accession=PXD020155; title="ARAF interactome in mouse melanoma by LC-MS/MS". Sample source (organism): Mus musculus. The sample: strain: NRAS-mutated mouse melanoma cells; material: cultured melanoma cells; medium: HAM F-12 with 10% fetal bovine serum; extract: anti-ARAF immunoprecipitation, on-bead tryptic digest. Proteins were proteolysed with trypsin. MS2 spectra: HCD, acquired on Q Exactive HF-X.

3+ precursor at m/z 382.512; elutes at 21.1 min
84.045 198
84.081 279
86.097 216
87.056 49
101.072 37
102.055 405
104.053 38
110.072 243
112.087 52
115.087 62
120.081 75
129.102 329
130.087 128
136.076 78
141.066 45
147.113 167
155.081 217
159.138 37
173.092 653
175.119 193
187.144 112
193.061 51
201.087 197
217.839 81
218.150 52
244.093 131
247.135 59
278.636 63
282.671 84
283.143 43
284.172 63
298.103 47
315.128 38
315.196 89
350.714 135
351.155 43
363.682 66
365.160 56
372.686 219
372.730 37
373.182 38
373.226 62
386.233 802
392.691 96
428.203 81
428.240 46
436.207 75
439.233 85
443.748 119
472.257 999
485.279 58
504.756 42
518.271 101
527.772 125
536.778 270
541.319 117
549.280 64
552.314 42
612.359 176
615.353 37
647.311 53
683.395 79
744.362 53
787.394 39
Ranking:
1. NGTEPESFHK (probable)
PTMs: none; Monoisotopic mass: 1144.5149 Da; Intensity explained: 28%; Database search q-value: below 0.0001; Protein: PAN2-PAN3 deadenylation complex catalytic subunit Pan2 (Pan2, Q8BGF7); Protein positions: 1155-1164; Taxon: Mus musculus; Order taken from the database: N1-E4, S7-F8
Assigned peaks: Imm-E-H2O 84.045 | Imm-K-NH3 84.081 | a1 87.056 | Imm-E 102.055 | Imm-H 110.072 | Imm-F 120.081 | y1-H2O 129.102 | y1-NH3 130.087 | y1 147.113 | y2 284.172 | y6-H2O(2+) 363.682 | y6(2+) 372.686 | y7-H2O(2+) 428.203 | y4 518.271 | y5 647.311 | y6 744.362